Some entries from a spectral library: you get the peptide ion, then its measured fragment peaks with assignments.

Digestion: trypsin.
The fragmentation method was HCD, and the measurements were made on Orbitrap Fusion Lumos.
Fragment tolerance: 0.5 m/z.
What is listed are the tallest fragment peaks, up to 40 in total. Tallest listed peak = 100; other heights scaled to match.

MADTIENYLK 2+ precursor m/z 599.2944
Peak: 175.07 / 60 <a2>
Peak: 176.06 / 4
Peak: 203.14 / 31 <b2>
Peak: 217.09 / 6
Peak: 260.24 / 6 <y2>
Peak: 288.18 / 5
Peak: 312.21 / 4
Peak: 318.15 / 18 <b3>
Peak: 391.24 / 4 <a4>
Peak: 401.24 / 9 <b4-H2O>
Peak: 407.24 / 7
Peak: 419.25 / 11 <b4>
Peak: 423.32 / 12 <y3>
Peak: 489.50 / 7 <y8-H2O²⁺>
Peak: 520.33 / 9 <y4-NH3>
Peak: 524.95 / 4 <y9-H2O²⁺>
Peak: 537.38 / 20 <y4>
Peak: 538.47 / 7 <y4 M+1>
Peak: 573.31 / 5
Peak: 575.41 / 4
Peak: 648.39 / 7 <y5-H2O>
Peak: 649.33 / 4
Peak: 666.44 / 45 <y5>
Peak: 667.41 / 13 <y5 M+1>
Peak: 718.37 / 4
Peak: 719.34 / 4
Peak: 736.39 / 10
Peak: 779.51 / 36 <y6>
Peak: 780.50 / 12 <y6 M+1>
Peak: 807.41 / 4
Peak: 880.54 / 40 <y7>
Peak: 881.52 / 17 <y7 M+1>
Peak: 977.53 / 10 <y8-H2O>
Peak: 978.54 / 10
Peak: 995.58 / 100 <y8>
Peak: 996.57 / 54 <y8 M+1>
Peak: 1048.57 / 9 <y9-H2O>
Peak: 1049.58 / 7
Peak: 1066.62 / 67 <y9>
Peak: 1067.61 / 38 <y9 M+1>
Estimated probability: 0.99

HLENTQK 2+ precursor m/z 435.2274
Peak: 187.13 / 27
Peak: 211.01 / 14
Peak: 223.19 / 89 <a2>
Peak: 240.18 / 23
Peak: 251.14 / 100 <b2>
Peak: 252.18 / 23
Peak: 258.17 / 29 <y2-NH3>
Peak: 275.27 / 27 <y2>
Peak: 284.26 / 21
Peak: 289.23 / 25
Peak: 297.54 / 18
Peak: 298.19 / 17
Peak: 322.90 / 32
Peak: 328.74 / 29
Peak: 340.99 / 15
Peak: 342.00 / 21
Peak: 362.23 / 34 <b3-H2O or b6²⁺>
Peak: 376.26 / 19 <y3>
Peak: 380.25 / 27 <b3>
Peak: 416.96 / 27
Peak: 417.90 / 27
Peak: 426.07 / 18
Peak: 426.90 / 65
Peak: 494.26 / 46 <b4>
Peak: 577.29 / 48 <b5-H2O>
Peak: 578.35 / 21
Peak: 595.32 / 53 <b5>
Peak: 596.32 / 14 <b5 M+1>
Peak: 601.34 / 19 <y5-H2O>
Peak: 602.36 / 19 <y5-NH3>
Peak: 612.40 / 29
Peak: 613.31 / 14
Peak: 619.39 / 80 <y5>
Peak: 620.36 / 29 <y5 M+1>
Peak: 656.31 / 46
Peak: 715.48 / 23
Peak: 723.40 / 20 <b6>
Peak: 724.37 / 21
Peak: 732.48 / 94 <y6>
Peak: 733.43 / 45 <y6 M+1>
Estimated probability: 0.99

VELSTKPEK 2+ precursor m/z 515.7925
Peak: 157.10 / 5
Peak: 185.14 / 14
Peak: 200.34 / 6
Peak: 201.19 / 52 <a2>
Peak: 202.16 / 6
Peak: 212.22 / 4
Peak: 218.14 / 30
Peak: 229.14 / 63 <b2>
Peak: 230.14 / 12
Peak: 298.19 / 28
Peak: 299.21 / 5
Peak: 331.31 / 27
Peak: 332.28 / 5
Peak: 341.32 / 4
Peak: 342.27 / 8 <b3>
Peak: 355.20 / 4 <y3-H2O>
Peak: 369.30 / 12 <b7-H2O²⁺>
Peak: 370.29 / 4
Peak: 373.25 / 32 <y3>
Peak: 374.24 / 5 <y3 M+1>
Peak: 401.94 / 30 <y7²⁺>
Peak: 457.51 / 24 <y8-H2O²⁺>
Peak: 466.47 / 17 <y8²⁺>
Peak: 497.63 / 6
Peak: 498.40 / 6
Peak: 501.37 / 7 <y4>
Peak: 507.10 / 5
Peak: 543.01 / 4
Peak: 602.43 / 13 <y5>
Peak: 603.38 / 5 <y5 M+1>
Peak: 656.43 / 4
Peak: 689.45 / 58 <y6>
Peak: 690.45 / 22 <y6 M+1>
Peak: 784.50 / 7 <y7-H2O>
Peak: 785.53 / 5
Peak: 802.51 / 100 <y7>
Peak: 803.50 / 53 <y7 M+1>
Peak: 913.54 / 8 <y8-H2O>
Peak: 931.51 / 29 <y8>
Peak: 932.55 / 14 <y8 M+1>
Estimated probability: 0.99